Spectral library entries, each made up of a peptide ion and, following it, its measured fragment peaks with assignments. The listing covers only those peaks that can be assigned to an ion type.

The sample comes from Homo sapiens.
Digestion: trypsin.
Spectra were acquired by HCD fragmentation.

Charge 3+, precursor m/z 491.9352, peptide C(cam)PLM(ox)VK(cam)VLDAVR
158.0926 6 y1-NH3
175.1186 36 y1
183.1488 23 int PL-CO
211.1437 15 int PL
230.0951 10 a2
257.1617 5 y2-NH3
258.0905 6 b2
261.1266 8 int LM(ox)
274.1876 7 y2
345.2242 63 y3
358.1784 14 int PLM(ox)
371.1741 19 b3
393.1881 8 b6-NH3²⁺
429.2655 21 y7²⁺
438.5929 17 y11³⁺
454.2119 5 b4-CH4SO
457.2496 4 int PLM(ox)V
460.2509 68 y4
478.7960 12 y8²⁺
485.9327 10 p-H2O³⁺
500.2002 4 b4-H2O
518.2076 12 b4
520.3154 30 y9-CH4SO²⁺
552.3135 29 y9²⁺
573.3356 100 y5
576.8580 29 y10-CH4SO²⁺
608.8589 30 y10²⁺
617.2831 5 b5
625.3856 30 y11-CH4SO²⁺
657.3849 27 y11²⁺
672.4036 88 y6
741.4337 4 int PLM(ox)VK(cam)V
857.5189 35 y7
956.5897 21 y8
1039.6188 11 y9-CH4SO
Reliability: strong

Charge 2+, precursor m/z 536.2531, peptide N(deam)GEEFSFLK
120.0806 100 immonium F
129.1022 37 y1-H2O
130.0859 38 y1-NH3
145.0605 64 a2
147.1126 81 y1
159.0764 19 int GE-CO
173.0555 63 b2
187.0710 25 int GE
207.1125 9 int FS-CO
235.1079 14 int FS
242.1853 8 y2-H2O
260.1971 51 y2
274.1033 9 a3
284.0876 14 b3-H2O
302.0985 28 b3
364.1623 25 int FSF-H2O
382.1749 12 int FSF
407.2630 29 y3
413.1296 8 b4-H2O
431.1425 10 b4
494.2967 67 y4
641.3641 75 y5
752.3972 21 y6-H2O
770.4067 74 y6
881.4419 10 y7-H2O
899.4462 19 y7
938.4573 7 y8-H2O
956.4623 32 y8
Reliability: very strong

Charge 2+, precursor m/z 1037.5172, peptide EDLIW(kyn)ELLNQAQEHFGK
199.1802 9 int LI-CO
204.1340 16 y2
227.0657 13 b2-H2O
227.1751 8 int LI
245.0764 74 b2
285.1337 9 int HF
304.1647 14 int IW(kyn)
320.1232 17 int W(kyn)E
330.1657 7 a3
340.1497 20 b3-H2O
351.2020 23 y3
358.1600 100 b3
433.2072 18 int IW(kyn)E
443.2488 10 a4
453.2340 10 b4-H2O
471.2450 17 b4
488.2615 35 y4
546.2895 7 int LIW(kyn)E
599.2930 6 y5-H2O
617.3022 21 y5
661.3188 7 b5
727.3496 5 y6-H2O
728.3378 9 y6-NH3
745.3599 18 y6
772.3471 11 b6-H2O
790.3599 17 b6
802.3980 5 y13²⁺
816.3973 30 y7
903.4418 9 b7
926.4456 5 y8-H2O
927.4318 11 y8-NH3
944.4578 14 y8
1041.4750 12 y9-NH3
1058.4991 59 y9
1154.5568 8 y10-NH3
1171.5837 54 y10
1267.6394 8 y11-NH3
1284.6669 46 y11
1395.7069 7 y12-H2O
1396.6932 10 y12-NH3
1413.7124 35 y12
1568.7535 5 b13-H2O
1586.7616 23 b13
1603.7845 39 y13
Reliability: strong

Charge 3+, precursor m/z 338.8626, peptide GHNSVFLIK
110.0712 33 immonium H
120.0807 100 immonium F
129.1021 26 y1-H2O
130.0862 24 y1-NH3
147.1127 34 y1
187.1443 5 y3²⁺
195.0871 7 b2
239.1142 10 b5-H2O²⁺
260.1963 7 y2
373.2802 3 y3
396.1607 6 b4
477.2178 2 b5-H2O
520.3464 5 y4
Reliability: very strong